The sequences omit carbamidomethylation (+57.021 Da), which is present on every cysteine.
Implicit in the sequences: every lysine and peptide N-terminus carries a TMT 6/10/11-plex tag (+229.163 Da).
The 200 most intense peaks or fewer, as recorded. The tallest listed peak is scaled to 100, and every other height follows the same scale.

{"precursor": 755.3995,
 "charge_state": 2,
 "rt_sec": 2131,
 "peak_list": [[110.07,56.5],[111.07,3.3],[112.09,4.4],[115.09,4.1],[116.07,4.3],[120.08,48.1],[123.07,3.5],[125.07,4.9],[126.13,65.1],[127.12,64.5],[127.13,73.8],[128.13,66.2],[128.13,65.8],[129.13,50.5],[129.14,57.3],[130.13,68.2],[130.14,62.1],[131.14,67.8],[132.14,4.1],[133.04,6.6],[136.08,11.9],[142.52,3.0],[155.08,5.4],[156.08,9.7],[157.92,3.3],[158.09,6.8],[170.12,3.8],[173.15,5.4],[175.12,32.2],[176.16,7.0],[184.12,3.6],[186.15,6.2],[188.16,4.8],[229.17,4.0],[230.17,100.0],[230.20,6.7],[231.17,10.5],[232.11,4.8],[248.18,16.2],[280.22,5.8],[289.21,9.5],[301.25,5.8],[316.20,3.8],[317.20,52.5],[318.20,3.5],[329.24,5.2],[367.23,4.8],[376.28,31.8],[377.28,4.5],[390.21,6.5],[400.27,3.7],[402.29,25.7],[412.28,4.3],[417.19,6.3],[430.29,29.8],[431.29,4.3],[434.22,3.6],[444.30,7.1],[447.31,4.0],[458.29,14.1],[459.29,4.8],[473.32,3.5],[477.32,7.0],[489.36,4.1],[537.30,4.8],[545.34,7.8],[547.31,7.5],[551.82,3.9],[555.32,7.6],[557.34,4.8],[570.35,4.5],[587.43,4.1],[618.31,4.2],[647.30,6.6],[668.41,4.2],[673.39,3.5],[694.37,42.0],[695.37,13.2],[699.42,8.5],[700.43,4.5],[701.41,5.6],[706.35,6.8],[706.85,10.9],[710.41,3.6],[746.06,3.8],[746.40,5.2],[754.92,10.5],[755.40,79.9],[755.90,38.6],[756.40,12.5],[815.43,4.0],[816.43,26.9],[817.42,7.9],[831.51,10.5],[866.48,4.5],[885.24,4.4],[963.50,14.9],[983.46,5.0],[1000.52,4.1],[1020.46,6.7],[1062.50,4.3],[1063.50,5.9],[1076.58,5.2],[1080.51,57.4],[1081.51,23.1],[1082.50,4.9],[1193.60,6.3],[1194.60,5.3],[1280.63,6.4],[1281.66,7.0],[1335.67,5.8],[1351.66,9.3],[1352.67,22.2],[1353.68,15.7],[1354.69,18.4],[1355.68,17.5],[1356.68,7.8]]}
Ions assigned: immonium R-NH3 = 112.09 | immonium F = 120.08 | reporter ion = 126.13 | reporter ion = 127.12 | reporter ion = 127.13 | reporter ion = 128.13 | reporter ion = 128.13 | reporter ion = 129.13 | reporter ion = 129.14 | reporter ion = 130.13 | reporter ion = 130.14 | reporter ion = 131.14 | reporter ion+i = 132.14 | immonium C(cam) = 133.04 | y1-NH3 = 158.09 | y1 = 175.12 | tag ion = 230.17 | tag ion+i = 231.17 | a1 = 289.21 | b1 = 317.20 | b1+i = 318.20 | a2 = 402.29 | b2-H2O = 412.28 | y3-NH3 = 417.19 | b2 = 430.29 | b2+i = 431.29 | y3 = 434.22 | y4 = 547.31 | int(PSSDFL) = 647.30 | y5 = 694.37 | y5+i = 695.37 | b5 = 701.41 | p-H2O^2 = 746.40 | p^2 = 755.40 | p^2+i = 755.90 | p^2+2i = 756.40 | b6 = 816.43 | b7 = 963.50 | y8 = 983.46 | y9-H2O = 1062.50 | b8 = 1076.58 | y9 = 1080.51 | y9+i = 1081.51 | y10 = 1193.60 | y10+i = 1194.60 | b10 = 1335.67
Top candidate: SIPSSDFLCVR (confident, 99%)
Molecular formula: C63[13C]4H109N16[15N]O20S
Share of listed intensity explained: 71%
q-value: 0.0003
Peptide ends: one end was not made by the enzyme

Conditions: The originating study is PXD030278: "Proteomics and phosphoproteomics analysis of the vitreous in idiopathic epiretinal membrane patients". Organism(s): Homo sapiens. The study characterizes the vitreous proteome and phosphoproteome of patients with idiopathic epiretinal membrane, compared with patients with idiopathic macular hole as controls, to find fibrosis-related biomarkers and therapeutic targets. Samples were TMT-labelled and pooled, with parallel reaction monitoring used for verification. Recorded for this sample: material: vitreous humor. Digestion: trypsin. Note that the data were acquired on Orbitrap Exploris 480 with HCD fragmentation.